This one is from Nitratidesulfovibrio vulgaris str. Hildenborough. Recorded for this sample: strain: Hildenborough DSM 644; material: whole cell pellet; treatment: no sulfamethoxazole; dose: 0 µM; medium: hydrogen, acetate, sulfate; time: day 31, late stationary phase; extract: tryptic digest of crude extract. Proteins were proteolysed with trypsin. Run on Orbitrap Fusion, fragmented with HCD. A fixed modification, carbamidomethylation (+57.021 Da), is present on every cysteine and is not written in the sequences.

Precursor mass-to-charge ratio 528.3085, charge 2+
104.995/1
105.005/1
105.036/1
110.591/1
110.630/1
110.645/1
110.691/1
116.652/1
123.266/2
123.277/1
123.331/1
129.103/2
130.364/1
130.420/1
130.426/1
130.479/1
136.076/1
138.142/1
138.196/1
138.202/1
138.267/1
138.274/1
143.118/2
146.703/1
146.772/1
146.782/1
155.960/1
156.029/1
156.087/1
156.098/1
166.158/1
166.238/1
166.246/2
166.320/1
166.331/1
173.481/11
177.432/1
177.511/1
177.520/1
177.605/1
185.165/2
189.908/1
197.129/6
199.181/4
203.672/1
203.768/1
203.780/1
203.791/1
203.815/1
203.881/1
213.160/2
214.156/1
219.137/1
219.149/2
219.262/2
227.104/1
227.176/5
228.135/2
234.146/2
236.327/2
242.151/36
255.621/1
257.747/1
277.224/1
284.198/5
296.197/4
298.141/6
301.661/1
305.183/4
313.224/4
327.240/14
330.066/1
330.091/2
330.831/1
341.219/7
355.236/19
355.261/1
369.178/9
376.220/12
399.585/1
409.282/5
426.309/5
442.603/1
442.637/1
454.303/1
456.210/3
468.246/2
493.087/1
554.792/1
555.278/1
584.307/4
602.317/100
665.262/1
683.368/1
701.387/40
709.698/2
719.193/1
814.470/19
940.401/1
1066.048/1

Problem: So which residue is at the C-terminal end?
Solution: Lysine, symbol K.

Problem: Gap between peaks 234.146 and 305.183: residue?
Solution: Subtraction gives 71.037, which matches the residue mass of alanine (A) (71.037).

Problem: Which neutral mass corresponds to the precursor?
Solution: Mass (neutral) 1054.602 Da, computed as (m/z − 1.00728) × 2.

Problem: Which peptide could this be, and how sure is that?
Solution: AGLLVPEAASK - near certain

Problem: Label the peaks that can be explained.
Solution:
234.146,y2
305.183,y3
376.220,y4
602.317,y6
301.661,y6++
701.387,y7
814.470,y8
242.151,b3
355.236,b4
454.303,b5
129.103,y1-H2O
584.307,y6-H2O
683.368,y7-H2O
214.156,a3
327.240,a4
426.309,a5
185.165,internal LV-CO
197.129,internal VP
199.181,internal LL-CO
213.160,internal LV
227.104,internal PE
227.176,internal LL
284.198,internal GLL
298.141,internal PEA
369.178,internal PEAA
456.210,internal PEAAS

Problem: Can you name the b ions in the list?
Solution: b3, b4 and b5.